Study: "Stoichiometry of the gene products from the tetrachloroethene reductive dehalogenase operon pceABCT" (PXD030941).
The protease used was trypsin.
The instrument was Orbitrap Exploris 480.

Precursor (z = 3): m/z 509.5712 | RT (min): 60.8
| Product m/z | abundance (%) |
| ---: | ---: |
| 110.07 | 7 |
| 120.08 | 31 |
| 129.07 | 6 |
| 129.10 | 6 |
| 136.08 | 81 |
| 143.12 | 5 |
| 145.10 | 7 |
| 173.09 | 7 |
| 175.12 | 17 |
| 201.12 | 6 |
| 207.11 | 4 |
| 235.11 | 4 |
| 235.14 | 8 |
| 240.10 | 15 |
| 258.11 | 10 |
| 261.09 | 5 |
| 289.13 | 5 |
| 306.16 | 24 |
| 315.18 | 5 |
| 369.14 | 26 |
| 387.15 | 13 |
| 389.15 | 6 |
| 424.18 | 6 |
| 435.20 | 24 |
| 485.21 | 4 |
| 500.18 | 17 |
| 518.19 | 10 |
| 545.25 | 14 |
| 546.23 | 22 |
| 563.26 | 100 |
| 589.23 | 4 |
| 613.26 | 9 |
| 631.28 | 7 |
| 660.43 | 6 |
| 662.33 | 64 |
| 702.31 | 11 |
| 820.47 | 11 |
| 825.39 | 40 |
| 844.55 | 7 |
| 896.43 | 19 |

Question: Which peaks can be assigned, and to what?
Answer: 175.12 = y1, 306.16 = y2, 435.20 = y3, 563.26 = y4, 662.33 = y5, 825.39 = y6, 896.43 = y7, 258.11 = b2, 387.15 = b3, 518.19 = b4, 631.28 = b5, 702.31 = b6, 289.13 = y2-NH3, 545.25 = y4-H2O, 546.23 = y4-NH3, 240.10 = b2-H2O, 369.14 = b3-H2O, 500.18 = b4-H2O, 613.26 = b5-H2O, 207.11 = int. AY-CO, 235.11 = int. AY, 261.09 = int. EM, 389.15 = int. QEM, 136.08 = immonium Y

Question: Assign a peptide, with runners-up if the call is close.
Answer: EQEMIAYVQEMR
Estimated probability: 99%
Could also be: nothing close

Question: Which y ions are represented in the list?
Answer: y1, y2, y3, y4, y5, y6 and y7.

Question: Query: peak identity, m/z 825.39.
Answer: m/z 825.39: y6, the last 6 residues (YVQEMR), charge 1+.